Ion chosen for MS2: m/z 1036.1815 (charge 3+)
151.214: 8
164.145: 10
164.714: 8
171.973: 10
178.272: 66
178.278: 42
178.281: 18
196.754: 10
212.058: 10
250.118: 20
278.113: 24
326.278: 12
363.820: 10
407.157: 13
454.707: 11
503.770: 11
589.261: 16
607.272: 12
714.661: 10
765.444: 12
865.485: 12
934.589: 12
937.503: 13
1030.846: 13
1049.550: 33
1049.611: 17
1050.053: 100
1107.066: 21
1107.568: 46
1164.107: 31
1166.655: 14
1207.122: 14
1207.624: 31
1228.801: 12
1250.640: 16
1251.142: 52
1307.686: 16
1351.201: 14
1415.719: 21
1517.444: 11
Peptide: NYESLSSLDPENIGLYFDALTYIANRK
Certainty: 0.90
Close rivals: none
Formula: C140H212N34O46 | Calculated monoisotopic mass: 3105.5295 Da | Backbone bonds with an ion: 8 of 26 | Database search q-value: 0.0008 | Taxon: Saccharomyces cerevisiae | Order not shown by the fragments: N1-Y2, S4-L5, S7-L8, P10-D18, A19-L20, T21-K27
Peaks accounted for: a2 (250.118), b2 (278.113), b3 (407.157), b5-H2O (589.261), b5 (607.272), y7 (865.485), y18^2 (1049.550), y9 (1049.611), y19^2 (1107.066), y19^2 iso1 (1107.568), y21^2 (1207.122), y21^2 iso1 (1207.624), y22^2 (1250.640)

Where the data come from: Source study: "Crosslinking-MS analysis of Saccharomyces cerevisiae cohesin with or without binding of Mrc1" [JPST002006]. The specimen is from Saccharomyces cerevisiae. Crosslinking mass spectrometry of purified Saccharomyces cerevisiae cohesin mixed with the replication fork factors Tof1-Csm3 and Chl1, with or without Mrc1, was used to map direct protein contacts between replisome components and cohesin. Crosslinked peptides were enriched by size exclusion chromatography fractionation before LC-MS. Sample details: material: purified proteins (cohesin, Tof1-Csm3, Chl1); treatment: with Mrc1; extract: size exclusion chromatography crosslink enrichment; fraction: SEC fraction 7. Peptides were produced with trypsin as the protease. Measurements were performed with Orbitrap Fusion Lumos as the instrument.